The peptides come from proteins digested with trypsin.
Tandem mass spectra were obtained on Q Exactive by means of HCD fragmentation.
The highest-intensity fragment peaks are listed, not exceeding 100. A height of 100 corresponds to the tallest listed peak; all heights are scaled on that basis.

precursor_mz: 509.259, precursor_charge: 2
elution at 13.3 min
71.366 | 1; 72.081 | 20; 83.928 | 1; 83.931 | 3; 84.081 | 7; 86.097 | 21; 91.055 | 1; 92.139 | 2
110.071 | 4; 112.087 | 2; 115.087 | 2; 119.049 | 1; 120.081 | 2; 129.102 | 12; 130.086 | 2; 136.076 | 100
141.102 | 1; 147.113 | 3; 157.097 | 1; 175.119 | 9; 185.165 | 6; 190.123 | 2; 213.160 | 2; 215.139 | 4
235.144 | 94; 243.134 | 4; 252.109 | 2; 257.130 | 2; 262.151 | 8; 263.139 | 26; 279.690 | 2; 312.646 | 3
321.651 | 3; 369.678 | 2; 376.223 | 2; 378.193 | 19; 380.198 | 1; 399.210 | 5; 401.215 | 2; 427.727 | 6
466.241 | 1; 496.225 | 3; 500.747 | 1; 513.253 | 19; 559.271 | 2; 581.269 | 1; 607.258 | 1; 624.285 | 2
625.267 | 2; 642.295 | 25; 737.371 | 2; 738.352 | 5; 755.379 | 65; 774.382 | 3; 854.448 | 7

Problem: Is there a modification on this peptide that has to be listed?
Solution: No, nothing to report.

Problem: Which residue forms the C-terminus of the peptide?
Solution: Arginine (R)

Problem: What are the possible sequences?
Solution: YVLENHSR
Confidence: near certain, 99%

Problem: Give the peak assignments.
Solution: 72.08 (imm. V); 86.10 (imm. L/I); 110.07 (imm. H); 112.09 (imm. R-NH3); 136.08 (imm. Y); 175.12 (y1); 185.17 (int. VL-CO); 213.16 (int. VL); 215.14 (int. LE-CO); 235.14 (a2); 243.13 (int. LE); 252.11 (int. NH); 257.13 (y4++); 262.15 (y2); 263.14 (b2); 312.65 (y5-H2O++); 321.65 (y5++); 369.68 (b6-H2O++); 376.22 (b3); 378.19 (y6++); 399.21 (y3); 427.73 (y7++); 496.23 (y4-NH3); 500.75 (p-NH3++); 513.25 (y4); 624.29 (y5-H2O); 625.27 (y5-NH3); 642.30 (y5); 737.37 (y6-H2O); 738.35 (b6-H2O); 755.38 (y6); 854.45 (y7)

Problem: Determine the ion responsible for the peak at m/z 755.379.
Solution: The m/z 755.379 peak is y6, meaning the last 6 residues (LENHSR), charge 1+.